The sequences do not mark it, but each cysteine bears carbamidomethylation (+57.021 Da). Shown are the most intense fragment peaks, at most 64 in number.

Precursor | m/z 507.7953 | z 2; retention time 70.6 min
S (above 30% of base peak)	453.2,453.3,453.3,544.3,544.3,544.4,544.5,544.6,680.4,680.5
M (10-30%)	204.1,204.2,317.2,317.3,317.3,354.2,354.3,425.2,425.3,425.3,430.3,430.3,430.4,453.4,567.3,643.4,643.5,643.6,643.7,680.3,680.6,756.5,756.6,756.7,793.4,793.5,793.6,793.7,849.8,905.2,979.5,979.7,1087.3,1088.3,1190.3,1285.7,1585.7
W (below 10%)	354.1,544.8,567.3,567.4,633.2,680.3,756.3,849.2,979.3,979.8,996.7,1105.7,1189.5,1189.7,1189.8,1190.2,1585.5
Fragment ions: 204.2 -> y2 +GK; 317.3 -> y3 +L; 430.3 -> y4 +I; 544.4 -> y5 +N; 643.5 -> y6 +V; 756.5 -> y7 +L; 354.2 -> b3-H2O; 453.3 -> b4-H2O; 567.3 -> b5-H2O; 680.4 -> b6-H2O; 793.5 -> b7-H2O
Potential peptides:
1. EELVNILGK, near certain
Modifications: none | Molecular formula: C45H79N11O15 | Precursor mass error: +0.3 ppm | Matched intensity: 26% | Cleavages seen: 6 of 8 | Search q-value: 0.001 | Source protein: Signal recognition particle protein (ffh, A0AAE2JTB3) | Location: 82-90 | Precursor neutral mass: 1013.576 Da | Peptide ends: one end was not made by the enzyme | Order taken from the database: G8-K9

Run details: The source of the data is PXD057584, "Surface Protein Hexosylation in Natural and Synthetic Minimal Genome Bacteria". Organisms in this study: Mycoplasmoides genitalium G37 and Mycoplasma mycoides subsp. capri str. GM12. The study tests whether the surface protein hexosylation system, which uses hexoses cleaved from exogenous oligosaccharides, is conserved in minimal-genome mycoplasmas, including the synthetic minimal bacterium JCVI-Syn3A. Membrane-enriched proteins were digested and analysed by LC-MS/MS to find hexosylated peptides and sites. Conditions of this sample: strain: JCVI-Syn3A; material: membrane-enriched cell fraction; genotype: synthetic minimal genome; medium: SP4 medium with 3 mg/mL maltose; time: stationary phase; extract: trypsin/Lys-C digest, C18 cleanup. Enzyme: trypsin. Tandem mass spectra were obtained on LTQ Orbitrap Velos Pro. Expect fragment mass errors of up to 0.5 m/z.